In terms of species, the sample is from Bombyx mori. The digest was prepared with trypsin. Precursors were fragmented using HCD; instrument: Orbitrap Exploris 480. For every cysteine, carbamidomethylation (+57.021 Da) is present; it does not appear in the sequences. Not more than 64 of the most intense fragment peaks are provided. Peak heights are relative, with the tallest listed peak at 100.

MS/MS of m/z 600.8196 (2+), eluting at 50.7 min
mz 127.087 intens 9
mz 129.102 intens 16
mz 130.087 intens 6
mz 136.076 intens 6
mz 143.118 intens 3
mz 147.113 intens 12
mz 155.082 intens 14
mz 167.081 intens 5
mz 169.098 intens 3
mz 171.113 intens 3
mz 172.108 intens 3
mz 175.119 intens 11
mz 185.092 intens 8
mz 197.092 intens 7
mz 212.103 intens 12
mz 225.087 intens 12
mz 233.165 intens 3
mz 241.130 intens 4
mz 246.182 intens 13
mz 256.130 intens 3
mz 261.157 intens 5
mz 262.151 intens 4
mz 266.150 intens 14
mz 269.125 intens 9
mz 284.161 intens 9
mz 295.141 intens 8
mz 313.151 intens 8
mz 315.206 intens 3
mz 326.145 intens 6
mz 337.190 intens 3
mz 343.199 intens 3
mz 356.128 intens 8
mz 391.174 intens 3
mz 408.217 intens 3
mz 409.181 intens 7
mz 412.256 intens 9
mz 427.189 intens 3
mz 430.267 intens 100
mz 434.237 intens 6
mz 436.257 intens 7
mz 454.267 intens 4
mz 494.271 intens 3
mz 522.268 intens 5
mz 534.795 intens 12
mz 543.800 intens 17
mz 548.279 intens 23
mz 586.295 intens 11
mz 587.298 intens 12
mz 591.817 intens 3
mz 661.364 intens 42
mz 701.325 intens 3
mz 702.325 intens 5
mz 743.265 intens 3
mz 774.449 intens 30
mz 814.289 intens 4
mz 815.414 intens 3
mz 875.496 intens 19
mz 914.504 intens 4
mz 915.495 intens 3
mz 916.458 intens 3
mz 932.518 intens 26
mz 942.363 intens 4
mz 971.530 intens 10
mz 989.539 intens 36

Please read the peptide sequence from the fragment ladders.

A neutral mass of 1199.625 Da follows from the precursor at m/z 600.8196 with charge 2+.

The y series goes from the C-terminus, and its starting value is water plus a proton (19.018):
y1 175.119: +156.101 = R
y2 262.151: +87.032 = S
y4 434.237: +172.086 = perhaps A + T (order unknown)
y5 548.279: +114.042 = N
y6 661.364: +113.085 = L/I
y7 774.449: +113.085 = L/I
y8 875.496: +101.047 = T
y9 932.518: +57.022 = G
y10 989.539: +57.021 = G
MH+ minus the last y ion: 211.09 = perhaps N + P (order unknown)

Here is the b series, read from the N-terminus and starting from a proton (1.007):
b? 212.103: +211.096 = perhaps N + P (order unknown)
b? 269.125: +57.022 = G
b? 326.145: +57.020 = G

From these steps alone: {211.096}GGTLLN{172.086}SR. Leu and Ile weigh the same, so both are written L.

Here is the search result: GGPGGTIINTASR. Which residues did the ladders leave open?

211.096 Da is GGP, whose residues add up to 211.096.
172.086 Da is TA, whose residues add up to 172.085.
Whole peptide: calculated 1199.626 Da, measured 1199.625.

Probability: 99%
Annotated peaks: y6 661.364; y10 989.539; y7 774.449; y9 932.518; y5 548.279; y8 875.496; y11(2+) 543.800; int GP 155.082; y11-H2O(2+) 534.795; b3 212.103; y1 175.119; y10-H2O 971.530; int GP-CO 127.087; b4 269.125; int PGGT 313.151; b6-H2O 409.181; b5 326.145; y4 434.237; b7-H2O 522.268; y9-H2O 914.504; y2 262.151; a4 241.130; prec-H2O(2+) 591.817; y9-NH3 915.495